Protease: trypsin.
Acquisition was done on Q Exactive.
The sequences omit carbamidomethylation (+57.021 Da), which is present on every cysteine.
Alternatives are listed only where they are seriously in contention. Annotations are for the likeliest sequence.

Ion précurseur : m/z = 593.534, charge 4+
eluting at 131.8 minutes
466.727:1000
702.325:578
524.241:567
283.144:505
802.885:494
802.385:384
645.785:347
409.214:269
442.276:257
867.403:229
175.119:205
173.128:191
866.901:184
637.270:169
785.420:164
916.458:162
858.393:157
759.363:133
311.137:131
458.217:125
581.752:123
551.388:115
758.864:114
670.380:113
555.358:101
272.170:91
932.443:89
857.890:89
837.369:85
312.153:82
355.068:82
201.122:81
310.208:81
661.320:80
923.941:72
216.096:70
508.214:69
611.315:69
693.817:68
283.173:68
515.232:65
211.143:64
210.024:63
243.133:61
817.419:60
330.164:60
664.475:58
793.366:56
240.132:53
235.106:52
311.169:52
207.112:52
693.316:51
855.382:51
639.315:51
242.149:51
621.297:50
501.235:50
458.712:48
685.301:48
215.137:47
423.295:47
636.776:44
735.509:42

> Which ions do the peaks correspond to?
{"173.128": "internal-SL-CO", "175.119": "y_1", "201.122": "internal-SL", "207.112": "internal-YA-CO", "215.137": "internal-LE-CO", "216.096": "internal-AGS", "235.106": "internal-YA", "242.149": "internal-LQ", "243.133": "internal-LE", "283.144": "a_2", "311.137": "b_2", "312.153": "internal-SLE-H2O", "330.164": "internal-SLE", "409.214": "y_5++", "458.217": "y_6-NH3++", "466.727": "y_6++", "508.214": "b_5-H2O", "515.232": "y_7-H2O++", "524.241": "y_7++", "581.752": "y_8++", "611.315": "a_6", "621.297": "b_6-H2O", "636.776": "y_9-H2O++", "637.270": "y_9-NH3++", "639.315": "b_6", "645.785": "y_9++", "661.320": "y_4", "693.316": "y_10-H2O++", "693.817": "y_10-NH3++", "702.325": "y_10++", "758.864": "y_11++", "759.363": "y_11++ isotope", "793.366": "y_12-H2O++", "802.385": "y_12++", "802.885": "y_12++ isotope", "817.419": "y_5", "837.369": "b_8-H2O", "855.382": "b_8", "857.890": "y_13-H2O++", "858.393": "y_13-NH3++", "866.901": "y_13++", "867.403": "y_13++ isotope", "932.443": "y_6"}

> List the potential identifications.
FYAGSLESILQDN(+0.98)DRHYWR - 99%

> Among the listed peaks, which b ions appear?
b2, b6 and b8.

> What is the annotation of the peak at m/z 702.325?
m/z 702.325 represents y_10++, namely the last 10 residues (LQDNDRHYWR), charge 2+.